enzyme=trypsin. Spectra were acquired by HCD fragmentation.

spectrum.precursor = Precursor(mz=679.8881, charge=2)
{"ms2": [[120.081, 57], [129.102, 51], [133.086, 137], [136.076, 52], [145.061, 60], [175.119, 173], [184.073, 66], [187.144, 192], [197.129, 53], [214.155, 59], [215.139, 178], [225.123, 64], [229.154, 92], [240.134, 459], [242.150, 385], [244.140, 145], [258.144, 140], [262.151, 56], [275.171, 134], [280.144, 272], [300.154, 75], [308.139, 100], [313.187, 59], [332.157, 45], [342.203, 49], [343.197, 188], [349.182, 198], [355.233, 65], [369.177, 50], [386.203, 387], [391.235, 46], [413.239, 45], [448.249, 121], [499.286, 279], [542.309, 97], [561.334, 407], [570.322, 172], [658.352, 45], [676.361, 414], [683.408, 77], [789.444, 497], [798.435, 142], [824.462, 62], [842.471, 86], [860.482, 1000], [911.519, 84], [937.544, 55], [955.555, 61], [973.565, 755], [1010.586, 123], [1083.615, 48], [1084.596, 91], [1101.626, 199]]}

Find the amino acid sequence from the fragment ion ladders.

The precursor ion (m/z 679.8881, charge 2+) has a neutral mass of 1357.762 Da.

y ladder, starting at 19.018 for water plus a proton, read from the C-terminus:
y1 175.119: +156.101 = R
y2 262.151: +87.032 = S
y3 349.182: +87.031 = S
y4 448.249: +99.067 = V
y5 561.334: +113.085 = L/I
y6 676.361: +115.027 = D
y7 789.444: +113.083 = L/I
y8 860.482: +71.038 = A
y9 973.565: +113.083 = L/I
y10 1101.626: +128.061 = Q
End of the y ladder to MH+: 257.14 = possibly E + K, or R + T (order not shown)

From the N-terminus, the b series, with one proton (1.007) as its origin:
b(n) 145.061: +144.054 = possibly G + S (order not shown)
b(n) 258.144: +113.083 = L/I
b(n) 386.203: +128.059 = Q
b(n) 499.286: +113.083 = L/I
b(n) 570.322: +71.036 = A
b(n) 683.408: +113.086 = L/I
b(n) 798.435: +115.027 = D
b(n) 911.519: +113.084 = L/I
b(n) 1010.586: +99.067 = V
(MH+ - H2O) less the final b ion: 330.17 = a stretch of undetermined residues

These steps get as far as <144.054>LQLALDLVSSR, leaving the gaps open. Any L could be I.

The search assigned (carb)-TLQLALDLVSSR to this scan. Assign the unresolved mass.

The gap of 144.054 is (carb)-T, calculated 144.053.
Total: 1357.757 Da calculated, 1357.762 Da from the precursor.

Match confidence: 0.99
Identified fragments: y1+ 175.119 | y2+ 262.151 | y3+ 349.182 | y4+ 448.249 | y5+ 561.334 | y6+ 676.361 | y7+ 789.444 | y8+ 860.482 | y9+ 973.565 | y10+ 1101.626 | b1+ 145.061 | b2+ 258.144 | b3+ 386.203 | b4+ 499.286 | b5+ 570.322 | b6+ 683.408 | b7+ 798.435 | b8+ 911.519 | b9+ 1010.586 | y2-H2O+ 244.140 | y3-NH3+ 332.157 | y6-H2O+ 658.352 | y8-H2O+ 842.471 | y9-H2O+ 955.555 | y10-H2O+ 1083.615 | y10-NH3+ 1084.596 | y10-H2O++ 542.309 | b2-H2O+ 240.134 | b3-NH3+ 369.177 | internal LQ-CO 214.155 | internal LQ 242.150 | internal ALD 300.154 | internal QLA 313.187 | internal LDL 342.203 | internal LQL 355.233 | internal LALD 413.239